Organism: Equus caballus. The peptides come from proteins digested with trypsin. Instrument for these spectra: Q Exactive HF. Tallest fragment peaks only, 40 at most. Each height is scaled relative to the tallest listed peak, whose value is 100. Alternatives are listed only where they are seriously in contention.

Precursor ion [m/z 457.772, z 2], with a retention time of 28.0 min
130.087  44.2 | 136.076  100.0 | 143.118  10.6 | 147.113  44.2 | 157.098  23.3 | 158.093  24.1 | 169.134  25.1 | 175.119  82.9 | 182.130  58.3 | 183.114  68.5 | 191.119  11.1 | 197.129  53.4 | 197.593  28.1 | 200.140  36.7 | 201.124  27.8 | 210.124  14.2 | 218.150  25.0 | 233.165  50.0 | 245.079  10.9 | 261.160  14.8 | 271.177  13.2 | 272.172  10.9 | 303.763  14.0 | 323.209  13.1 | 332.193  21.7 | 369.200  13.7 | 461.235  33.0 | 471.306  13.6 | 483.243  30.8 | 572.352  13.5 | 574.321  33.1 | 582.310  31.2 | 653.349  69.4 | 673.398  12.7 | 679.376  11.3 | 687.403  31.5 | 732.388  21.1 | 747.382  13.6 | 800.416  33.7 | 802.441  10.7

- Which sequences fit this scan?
  QVLLENAK (confident)

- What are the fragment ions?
  y1-NH3+: 130.087
y1+: 147.113
a2+: 200.140
y5+: 574.321
y4+: 461.235
y6+: 687.403
y2-NH3+: 201.124
y2+: 218.150
y3+: 332.193
b2-H2O+: 210.124
b3-H2O+: 323.209
b6-H2O+: 679.376

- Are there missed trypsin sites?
  No site was missed.

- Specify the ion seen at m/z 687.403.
  Peak m/z 687.403 -> y6+: the last 6 residues (LLENAK), charge 1+.

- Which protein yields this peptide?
  S-methyl-5'-thioadenosine phosphorylase (MTAP, F7C819), residues 150 to 157 (not unique: other genes encoding it, 1).